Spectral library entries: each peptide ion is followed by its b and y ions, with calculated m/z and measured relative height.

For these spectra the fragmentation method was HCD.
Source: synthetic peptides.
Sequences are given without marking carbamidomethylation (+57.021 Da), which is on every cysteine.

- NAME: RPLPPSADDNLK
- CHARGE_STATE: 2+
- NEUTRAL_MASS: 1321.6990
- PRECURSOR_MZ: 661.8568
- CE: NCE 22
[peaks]
147.113 0.54 [y1]
260.197 0.27 [y2]
367.245 0.42 [b3]
374.240 0.46 [y3]
489.267 1.00 [y4]
532.262 0.31 [b10++]
588.804 0.69 [b11++]
834.447 0.81 [b8]
949.474 0.67 [b9]
1063.517 0.73 [b10]
1166.605 0.31 [y11]
1176.601 0.75 [b11]

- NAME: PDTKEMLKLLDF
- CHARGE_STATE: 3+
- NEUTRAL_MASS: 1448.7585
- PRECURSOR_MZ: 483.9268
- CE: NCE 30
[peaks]
166.086 1.00 [y1]
213.087 0.16 [b2]
281.113 0.28 [y2]
286.140 0.10 [b5++]
314.135 0.06 [b3]
351.660 0.05 [b6++]
394.197 0.09 [y3]
442.230 0.05 [b4]
472.250 0.14 [b8++]
528.792 0.36 [b9++]
568.823 0.05 [y9++]
585.334 0.14 [b10++]
619.347 0.06 [y10++]
635.376 0.12 [y5]
642.847 0.32 [b11++]
676.860 0.11 [y11++]
702.313 0.08 [b6]
748.460 0.09 [y6]
815.397 0.15 [b7]
879.501 0.07 [y7]
943.492 0.04 [b8]
1008.543 0.04 [y8]

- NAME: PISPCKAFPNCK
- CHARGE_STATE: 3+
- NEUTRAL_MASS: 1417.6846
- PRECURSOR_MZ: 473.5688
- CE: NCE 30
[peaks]
147.113 0.18 [y1]
211.144 0.34 [b2]
259.623 0.07 [y4++]
298.176 0.20 [b3]
307.143 0.19 [y2]
333.157 0.02 [y5++]
377.699 0.09 [b7++]
421.186 0.09 [y3]
432.723 0.03 [y7++]
451.234 0.05 [b8++]
512.739 0.14 [y8++]
518.239 1.00 [y4]
555.260 0.11 [b5]
561.265 0.68 [y9++]
604.781 0.97 [y10++]
661.323 0.17 [y11++]
665.308 0.34 [y5]
683.354 0.04 [b6]
736.345 0.32 [y6]
754.392 0.03 [b7]
864.440 0.12 [y7]
1024.470 0.07 [y8]
1121.523 0.05 [y9]

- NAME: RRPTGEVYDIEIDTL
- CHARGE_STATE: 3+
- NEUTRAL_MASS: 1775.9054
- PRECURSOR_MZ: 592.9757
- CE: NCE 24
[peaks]
132.102 0.15 [y1]
233.150 0.23 [y2]
348.177 0.04 [y3]
398.725 0.01 [b7++]
461.261 0.02 [y4]
480.257 0.02 [b8++]
537.770 0.25 [b9++]
594.312 0.21 [b10++]
658.833 1.00 [b11++]
715.375 0.41 [b12++]
772.889 0.81 [b13++]
823.413 0.21 [b14++]

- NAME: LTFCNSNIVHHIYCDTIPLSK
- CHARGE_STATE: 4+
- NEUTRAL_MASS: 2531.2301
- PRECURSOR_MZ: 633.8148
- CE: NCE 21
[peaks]
147.113 0.01 [y1]
215.139 0.26 [b2]
222.644 0.04 [y4++]
234.145 0.01 [y2]
444.282 0.21 [y4]
467.239 0.03 [y8++]
528.273 0.01 [y13+++]
533.929 0.02 [b13+++]
548.771 0.01 [y9++]
557.366 0.04 [y5]
587.273 0.02 [b14+++]
593.787 0.01 [b10++]
625.615 0.04 [b15+++]
632.993 0.01 [y16+++]
658.413 0.03 [y6]
659.298 0.05 [b16+++]
662.317 0.02 [b11++]
671.007 0.04 [y17+++]
718.859 0.02 [b12++]
724.351 0.13 [y18+++]
742.372 0.07 [y12++]
773.373 1.00 [y19+++]
791.906 0.09 [y13++]
800.390 0.02 [b13++]
807.056 0.36 [y20+++]
837.356 0.03 [b7]
848.448 0.03 [y14++]
880.406 0.01 [b14++]
905.469 0.01 [y15++]
933.471 0.04 [y8]
937.919 0.02 [b15++]
948.985 0.01 [y16++]
950.440 0.01 [b8]
988.443 0.10 [b16++]
1006.007 0.01 [y17++]
1044.985 0.03 [b17++]
1086.022 0.01 [y18++]
1096.534 0.01 [y9]

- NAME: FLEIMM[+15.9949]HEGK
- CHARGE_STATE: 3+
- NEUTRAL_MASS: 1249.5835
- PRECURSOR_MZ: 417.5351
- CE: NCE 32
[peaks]
147.113 0.33 [y1]
204.134 0.55 [y2]
261.160 0.36 [b2]
309.139 0.07 [y5++]
333.177 0.37 [y3]
374.659 0.36 [y6++]
390.202 0.07 [b3]
431.202 0.40 [y7++]
470.236 0.95 [y4]
495.723 0.12 [y8++]
552.265 0.04 [y9++]
617.271 0.53 [y5]
748.312 1.00 [y6]
861.396 0.38 [y7]
990.438 0.10 [y8]

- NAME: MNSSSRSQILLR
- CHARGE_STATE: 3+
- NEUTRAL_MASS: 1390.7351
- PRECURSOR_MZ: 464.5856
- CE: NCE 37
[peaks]
175.119 1.00 [y1]
246.091 0.08 [b2]
288.203 0.11 [y2]
401.287 0.21 [y3]
443.285 0.04 [y7++]
486.801 0.16 [y8++]
514.371 0.14 [y4]
573.833 0.69 [y10++]
630.855 0.79 [y11++]
642.430 0.07 [y5]
729.462 0.25 [y6]

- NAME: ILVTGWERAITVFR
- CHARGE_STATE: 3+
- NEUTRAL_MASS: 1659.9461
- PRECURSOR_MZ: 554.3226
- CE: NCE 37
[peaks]
175.119 0.38 [y1]
227.175 0.32 [b2]
431.767 0.08 [y7++]
522.303 0.04 [y4]
589.327 0.04 [y9++]
617.838 0.22 [y10++]
668.362 0.53 [y11++]
706.425 0.05 [y6]
717.896 1.00 [y12++]
774.438 0.49 [y13++]

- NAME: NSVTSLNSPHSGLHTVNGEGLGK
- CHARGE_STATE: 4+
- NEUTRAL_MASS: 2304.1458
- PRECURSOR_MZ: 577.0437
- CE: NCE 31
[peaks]
147.113 0.11 [y1]
159.113 0.22 [y3++]
202.082 0.65 [b2]
204.134 0.18 [y2]
301.151 0.36 [b3]
317.218 0.02 [y3]
374.240 0.10 [y4]
402.198 0.07 [b4]
469.244 0.05 [y14+++]
501.595 0.08 [y15+++]
506.265 0.14 [y10++]
530.606 0.05 [y16+++]
560.304 0.07 [y6]
568.620 0.14 [y17+++]
606.315 0.36 [y18+++]
634.833 0.11 [y13++]
635.326 0.64 [y19+++]
669.008 1.00 [y20+++]
674.347 0.32 [y7]
702.031 0.10 [y21+++]
703.363 0.22 [y14++]
716.352 0.03 [b14++]
716.357 0.03 [b7]
751.889 0.76 [y15++]
773.415 0.16 [y8]
795.405 0.38 [y16++]
816.410 0.06 [b16++]
852.427 0.63 [y17++]
874.463 0.17 [y9]
900.442 0.08 [b9]
908.969 0.23 [y18++]
952.485 0.27 [y19++]
1003.008 0.11 [y20++]
1011.522 0.05 [y10]
1268.659 0.04 [y13]

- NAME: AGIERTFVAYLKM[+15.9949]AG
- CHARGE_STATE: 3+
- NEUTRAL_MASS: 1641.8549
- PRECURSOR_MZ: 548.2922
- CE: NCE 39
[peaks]
129.066 0.15 [b2]
147.076 0.14 [y2]
242.150 0.05 [b3]
294.112 0.58 [y3]
314.674 0.04 [b6++]
349.681 0.04 [y6++]
371.193 0.03 [b4]
422.207 0.72 [y4]
527.294 0.19 [b5]
535.291 0.42 [y5]
611.335 0.06 [b11++]
628.341 0.37 [b6]
698.354 0.36 [y6]
769.391 0.15 [y7]
775.410 1.00 [b7]
868.460 0.04 [y8]
874.478 0.44 [b8]
945.515 0.31 [b9]
1108.579 0.19 [b10]
1221.663 0.05 [b11]